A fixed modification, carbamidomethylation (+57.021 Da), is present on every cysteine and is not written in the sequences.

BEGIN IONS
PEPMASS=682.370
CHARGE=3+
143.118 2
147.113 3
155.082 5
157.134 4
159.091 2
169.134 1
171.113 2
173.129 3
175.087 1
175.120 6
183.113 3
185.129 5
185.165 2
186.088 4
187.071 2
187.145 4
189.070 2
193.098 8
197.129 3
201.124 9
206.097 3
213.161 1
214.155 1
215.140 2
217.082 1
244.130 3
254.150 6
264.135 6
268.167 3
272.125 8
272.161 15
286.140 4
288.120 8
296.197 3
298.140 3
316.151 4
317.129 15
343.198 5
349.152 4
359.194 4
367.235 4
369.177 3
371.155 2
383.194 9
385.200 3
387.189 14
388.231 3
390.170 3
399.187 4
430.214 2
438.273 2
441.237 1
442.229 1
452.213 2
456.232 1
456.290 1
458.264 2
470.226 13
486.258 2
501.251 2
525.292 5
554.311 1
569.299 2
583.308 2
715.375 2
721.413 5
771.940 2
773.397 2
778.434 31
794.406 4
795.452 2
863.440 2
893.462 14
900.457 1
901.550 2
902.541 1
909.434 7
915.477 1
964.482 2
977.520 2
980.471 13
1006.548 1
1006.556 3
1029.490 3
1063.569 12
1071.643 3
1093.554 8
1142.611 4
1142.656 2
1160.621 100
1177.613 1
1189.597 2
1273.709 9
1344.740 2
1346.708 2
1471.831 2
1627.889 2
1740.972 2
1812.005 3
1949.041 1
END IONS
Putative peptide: MGQLASLALPGLDGPVHAAAR
ID confidence: firm
Elemental formula: C89H149N27O26S | Share of listed intensity explained: 59% | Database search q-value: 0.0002 | Taxon: Streptomyces rimosus | Neutral mass: 2044.088 Da
Matched peaks:
ion	m/z
y12	1160.621
y8	778.434
b3	317.129
int(LAS)	272.161
y9	893.462
y11	1063.569
int(SL)	201.124
int(PGLD)	383.194
y13	1273.709
y1	175.120
int(GPV)	254.150
int(PG)	155.082
y5	525.292
int(ASLA)	343.198
y7	721.413
int(LA)	185.129
y12-H2O	1142.611
int(GQ)	186.088
int(GLD)	286.140
int(LA-CO)	157.134
int(PV)	197.129
int(SL-CO)	173.129
y4	388.231
int(DGPV)	369.177
int(LPG)	268.167
int(SL-H2O)	183.113
int(GL)	171.113
int(GL-CO)	143.118
b2	189.070
b5	501.251
b4	430.214
y14	1344.740
y10	1006.548
int(PV-CO)	169.134

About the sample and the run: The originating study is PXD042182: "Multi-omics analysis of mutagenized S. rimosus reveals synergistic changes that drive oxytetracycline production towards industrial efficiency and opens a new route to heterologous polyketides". The origin of the sample is Streptomyces rimosus subsp. rimosus. Sample details: material: cells. Proteins were digested with trypsin. Data were collected on Q Exactive HF. These are deconvoluted peaks, so an ion of higher charge, the precursor included, can appear at its 1+ m/z.